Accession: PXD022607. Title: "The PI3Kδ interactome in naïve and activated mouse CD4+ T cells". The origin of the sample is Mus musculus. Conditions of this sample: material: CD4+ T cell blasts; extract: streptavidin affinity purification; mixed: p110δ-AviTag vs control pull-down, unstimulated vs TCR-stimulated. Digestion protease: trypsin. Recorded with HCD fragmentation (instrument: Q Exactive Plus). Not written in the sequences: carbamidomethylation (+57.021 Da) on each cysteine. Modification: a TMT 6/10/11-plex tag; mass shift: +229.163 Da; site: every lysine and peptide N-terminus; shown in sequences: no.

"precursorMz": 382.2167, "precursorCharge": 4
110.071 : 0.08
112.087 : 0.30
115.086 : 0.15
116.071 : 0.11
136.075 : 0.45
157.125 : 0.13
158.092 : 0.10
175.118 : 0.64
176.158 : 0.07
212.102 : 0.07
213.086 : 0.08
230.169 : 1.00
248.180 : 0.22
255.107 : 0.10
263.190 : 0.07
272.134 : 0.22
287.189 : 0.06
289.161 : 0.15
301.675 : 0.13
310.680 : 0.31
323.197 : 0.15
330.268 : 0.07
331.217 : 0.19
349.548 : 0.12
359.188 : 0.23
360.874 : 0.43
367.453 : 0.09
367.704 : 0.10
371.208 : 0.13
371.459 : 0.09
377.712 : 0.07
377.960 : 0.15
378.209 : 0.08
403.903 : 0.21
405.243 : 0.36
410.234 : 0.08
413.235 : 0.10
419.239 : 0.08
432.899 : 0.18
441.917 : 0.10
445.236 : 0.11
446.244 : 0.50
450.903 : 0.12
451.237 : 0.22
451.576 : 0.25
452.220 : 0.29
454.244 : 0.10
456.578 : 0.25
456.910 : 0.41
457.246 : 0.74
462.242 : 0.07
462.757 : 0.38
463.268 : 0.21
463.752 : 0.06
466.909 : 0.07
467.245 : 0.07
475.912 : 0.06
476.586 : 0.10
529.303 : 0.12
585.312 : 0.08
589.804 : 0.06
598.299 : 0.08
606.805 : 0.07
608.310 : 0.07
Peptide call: TDRDKYNR [firm, 99%]
PTMs: only the fixed ones | Chemical formula: C59[13C]8H110N18[15N]2O20 | Cleavages seen: 7 of 7 | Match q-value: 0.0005
Annotation: tag ion (230.169); y1 (175.118); b2 (446.244); imm. Y (136.075); y6^3+ (360.874); y5^2+ (462.757); y4^2+ (405.243); imm. R-NH3 (112.087); y3 (452.220); b4^2+ (359.188); y2-NH3 (272.134); b1 (331.217); y2 (289.161); precursor-NH3^4+ (377.960); b3^2+ (301.675); b5-NH3^2+ (529.303); y1-NH3 (158.092); b6^3+ (413.235); y5-NH3^2+ (454.244); b3-NH3 (585.312); precursor-NH3^4+ isotope (378.209); precursor-H2O^4+ (377.712); y7-NH3^2+ (589.804)